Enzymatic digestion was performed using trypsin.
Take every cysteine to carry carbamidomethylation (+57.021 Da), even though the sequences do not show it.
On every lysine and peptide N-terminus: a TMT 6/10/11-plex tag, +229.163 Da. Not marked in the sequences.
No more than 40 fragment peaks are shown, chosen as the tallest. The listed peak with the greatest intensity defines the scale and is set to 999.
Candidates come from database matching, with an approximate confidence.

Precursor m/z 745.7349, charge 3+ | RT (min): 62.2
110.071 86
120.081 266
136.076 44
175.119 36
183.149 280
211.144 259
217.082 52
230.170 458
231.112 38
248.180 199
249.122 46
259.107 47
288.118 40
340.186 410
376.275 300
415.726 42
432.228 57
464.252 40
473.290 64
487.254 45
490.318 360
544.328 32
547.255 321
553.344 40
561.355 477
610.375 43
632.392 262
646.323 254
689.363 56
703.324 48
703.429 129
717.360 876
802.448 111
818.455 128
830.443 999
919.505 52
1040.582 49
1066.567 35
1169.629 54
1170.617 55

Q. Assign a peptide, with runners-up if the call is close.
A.
1. SDDVALPLEFTDAAANK: confident

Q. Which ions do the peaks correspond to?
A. {"y1": 376.275, "y2": 490.318, "y3": 561.355, "y4": 632.392, "y5": 703.429, "y6": 818.455, "y7": 919.505, "y8": 1066.567, "b2": 432.228, "b3": 547.255, "b4": 646.323, "b5": 717.360, "b6": 830.443, "b8": 1040.582, "b9": 1169.629, "y2-NH3": 473.290, "y3-NH3": 544.328, "a5": 689.363, "a6": 802.448, "int LP-CO": 183.149, "int LP": 211.144, "int TD": 217.082, "int FT-H2O": 231.112, "int FT": 249.122, "int TDA": 288.118, "int PLE": 340.186, "int PLEF": 487.254, "int PLEFTD": 703.324, "immonium F": 120.081, "cleaved tag": 230.170}

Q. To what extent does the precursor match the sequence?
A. Error in ppm: -0.3 (calculated m/z 745.7352).

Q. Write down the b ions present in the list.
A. b2, b3, b4, b5, b6, b8 and b9.

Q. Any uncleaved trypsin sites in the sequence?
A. None.

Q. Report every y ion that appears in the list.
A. y1, y2, y3, y4, y5, y6, y7 and y8.